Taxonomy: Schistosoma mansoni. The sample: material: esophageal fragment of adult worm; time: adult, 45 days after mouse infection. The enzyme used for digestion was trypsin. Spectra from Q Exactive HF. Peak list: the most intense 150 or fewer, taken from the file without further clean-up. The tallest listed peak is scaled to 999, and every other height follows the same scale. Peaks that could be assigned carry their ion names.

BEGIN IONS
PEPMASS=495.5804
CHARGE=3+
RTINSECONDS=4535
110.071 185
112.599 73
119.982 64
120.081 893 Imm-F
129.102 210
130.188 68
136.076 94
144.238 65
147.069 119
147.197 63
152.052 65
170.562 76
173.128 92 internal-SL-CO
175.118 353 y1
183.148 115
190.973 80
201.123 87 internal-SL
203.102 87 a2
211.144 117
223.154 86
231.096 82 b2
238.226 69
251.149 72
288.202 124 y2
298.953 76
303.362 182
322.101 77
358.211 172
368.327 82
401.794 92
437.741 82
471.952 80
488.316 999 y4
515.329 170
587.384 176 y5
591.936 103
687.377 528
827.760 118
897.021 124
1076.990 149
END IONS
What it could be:
#1 TEFDEEFVSLLR - 0.90
Modified residues: none | Elemental formula: C67H101N15O23 | Calculated mass: 1483.7195 Da | Mass error: -0.1 ppm | Intensity explained: 44% | Bonds covered: 5 of 11 | Protein: Putative endophilin B1 (A0A3Q0KS21) | Protein's organism: Schistosoma mansoni | Stretches of unproven order: T1-E2, F3-F7, S9-L10